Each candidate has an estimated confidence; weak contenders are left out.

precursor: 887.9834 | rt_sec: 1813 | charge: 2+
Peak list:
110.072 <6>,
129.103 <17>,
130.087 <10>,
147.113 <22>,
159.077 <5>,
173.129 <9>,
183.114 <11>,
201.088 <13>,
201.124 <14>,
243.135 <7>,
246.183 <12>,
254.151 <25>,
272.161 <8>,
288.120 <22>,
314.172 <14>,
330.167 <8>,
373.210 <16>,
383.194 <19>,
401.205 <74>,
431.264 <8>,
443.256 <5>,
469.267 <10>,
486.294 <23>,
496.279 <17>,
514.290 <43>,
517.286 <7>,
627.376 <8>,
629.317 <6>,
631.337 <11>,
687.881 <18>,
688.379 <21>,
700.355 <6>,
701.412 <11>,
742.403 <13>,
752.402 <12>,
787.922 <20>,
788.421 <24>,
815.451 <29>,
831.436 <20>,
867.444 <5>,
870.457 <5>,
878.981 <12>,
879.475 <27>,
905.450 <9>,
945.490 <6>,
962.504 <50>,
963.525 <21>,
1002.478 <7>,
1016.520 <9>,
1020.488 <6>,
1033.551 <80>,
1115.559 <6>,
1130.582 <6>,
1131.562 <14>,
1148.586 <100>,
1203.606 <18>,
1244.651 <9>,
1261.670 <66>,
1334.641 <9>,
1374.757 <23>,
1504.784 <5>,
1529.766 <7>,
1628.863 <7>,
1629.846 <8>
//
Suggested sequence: LSAELLDAFNNRGGAVK
Assignment confidence: confident, 99%
Formula: C77H127N23O25; Calculated mass: 1773.9373 Da; Precursor error: +8.4 ppm; Bonds covered: 12 of 16; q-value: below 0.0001; Taxon: Nitratidesulfovibrio vulgaris
Interpreted peaks:
mz,ion
129.103,y1-H2O
130.087,y1-NH3
147.113,y1
159.077,int(SA)
173.129,a2
183.114,b2-H2O
201.088,int(AE)
201.124,b2
243.135,int(EL)
246.183,y2
254.151,b3-H2O
272.161,b3
288.120,int(SAE)
314.172,int(AEL)
373.210,a4
383.194,b4-H2O
401.205,b4
431.264,y5
486.294,a5
496.279,b5-H2O
514.290,b5
517.286,y10 2+
627.376,b6
631.337,y12 2+
687.881,y13 2+
688.379,y13 2+ isotope
701.412,y7
742.403,b7
752.402,y14 2+
787.922,y15 2+
788.421,y15 2+ isotope
815.451,y8
831.436,y16 2+
878.981,precursor-H2O 2+
879.475,precursor-NH3 2+
945.490,y9-NH3
1033.551,y10
1130.582,y11-H2O
1131.562,y11-NH3
1148.586,y11
1244.651,y12-NH3
1261.670,y12
1374.757,y13
1529.766,b15

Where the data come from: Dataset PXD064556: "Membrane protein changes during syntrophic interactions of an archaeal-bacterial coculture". Organisms in this study: Nitratidesulfovibrio vulgaris str. Hildenborough and Methanococcus maripaludis S2. Sample details: material: whole cells; medium: CCMA medium, anaerobic, 37 °C; time: stationary phase. The proteins had been digested by trypsin. Spectra were acquired by HCD fragmentation; the instrument was Orbitrap Exploris 480.